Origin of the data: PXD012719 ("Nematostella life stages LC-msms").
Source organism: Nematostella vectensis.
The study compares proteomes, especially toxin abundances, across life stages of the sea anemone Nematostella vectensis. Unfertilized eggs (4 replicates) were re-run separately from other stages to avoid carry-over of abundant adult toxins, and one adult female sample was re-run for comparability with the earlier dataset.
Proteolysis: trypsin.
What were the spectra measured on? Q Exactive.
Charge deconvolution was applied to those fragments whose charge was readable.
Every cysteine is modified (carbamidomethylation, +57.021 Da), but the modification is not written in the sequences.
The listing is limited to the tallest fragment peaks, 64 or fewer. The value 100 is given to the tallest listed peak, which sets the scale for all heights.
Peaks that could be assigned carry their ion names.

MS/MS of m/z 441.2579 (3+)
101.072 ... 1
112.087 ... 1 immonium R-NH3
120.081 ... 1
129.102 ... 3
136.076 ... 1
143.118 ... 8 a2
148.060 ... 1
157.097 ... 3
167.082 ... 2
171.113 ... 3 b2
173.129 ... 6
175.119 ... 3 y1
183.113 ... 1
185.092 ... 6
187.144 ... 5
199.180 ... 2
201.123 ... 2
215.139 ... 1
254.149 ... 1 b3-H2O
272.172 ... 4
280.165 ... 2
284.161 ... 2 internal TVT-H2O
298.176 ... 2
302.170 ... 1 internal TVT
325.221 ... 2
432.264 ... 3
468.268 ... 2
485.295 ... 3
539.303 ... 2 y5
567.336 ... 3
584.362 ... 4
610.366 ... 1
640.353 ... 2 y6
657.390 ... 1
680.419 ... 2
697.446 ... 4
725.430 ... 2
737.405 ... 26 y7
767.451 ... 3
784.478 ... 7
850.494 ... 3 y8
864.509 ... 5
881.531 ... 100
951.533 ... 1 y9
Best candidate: GLTVTLPTGHAVR
Match confidence: 0.99
Modified residues: none
Mass error: +0.4 ppm
Share of listed intensity explained: 22%
Cleavages seen: 7 of 12
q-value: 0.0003
Observed mass: 1320.752 Da
Stretches of unproven order: G1-L2, T3-V4, G9-V12